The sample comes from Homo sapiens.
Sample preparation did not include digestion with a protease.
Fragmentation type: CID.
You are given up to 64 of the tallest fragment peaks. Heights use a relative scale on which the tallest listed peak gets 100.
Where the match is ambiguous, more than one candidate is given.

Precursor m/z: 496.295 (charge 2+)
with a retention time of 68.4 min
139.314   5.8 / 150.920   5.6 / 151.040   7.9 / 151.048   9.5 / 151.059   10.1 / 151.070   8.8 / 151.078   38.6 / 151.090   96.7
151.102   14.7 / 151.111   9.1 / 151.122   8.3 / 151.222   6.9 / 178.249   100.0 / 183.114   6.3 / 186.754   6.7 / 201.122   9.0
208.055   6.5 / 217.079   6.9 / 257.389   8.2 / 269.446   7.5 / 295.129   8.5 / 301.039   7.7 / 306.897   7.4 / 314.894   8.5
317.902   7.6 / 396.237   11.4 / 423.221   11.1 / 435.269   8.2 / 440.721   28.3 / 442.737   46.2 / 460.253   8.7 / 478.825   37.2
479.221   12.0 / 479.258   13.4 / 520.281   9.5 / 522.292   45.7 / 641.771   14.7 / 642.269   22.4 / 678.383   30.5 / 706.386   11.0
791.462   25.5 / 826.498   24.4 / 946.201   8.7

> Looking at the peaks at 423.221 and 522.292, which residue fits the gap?
They sit 99.071 apart, and that matches valine (V) (residue mass 99.068).

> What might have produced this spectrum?
LSLGVVKEF, 99%

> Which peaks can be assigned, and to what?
[(295.13, "y2"), (423.22, "y3"), (522.29, "y4"), (678.38, "y6"), (791.46, "y7"), (396.24, "y7^2+"), (201.12, "b2"), (826.50, "b8"), (183.11, "b2-18")]

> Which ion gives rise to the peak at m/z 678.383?
For m/z 678.383, the assignment is y6: the last 6 residues (GVVKEF), charge 1+.

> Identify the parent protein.
N-alpha-acetyltransferase 60 (NAA60, Q9H7X0), residues 99 to 107.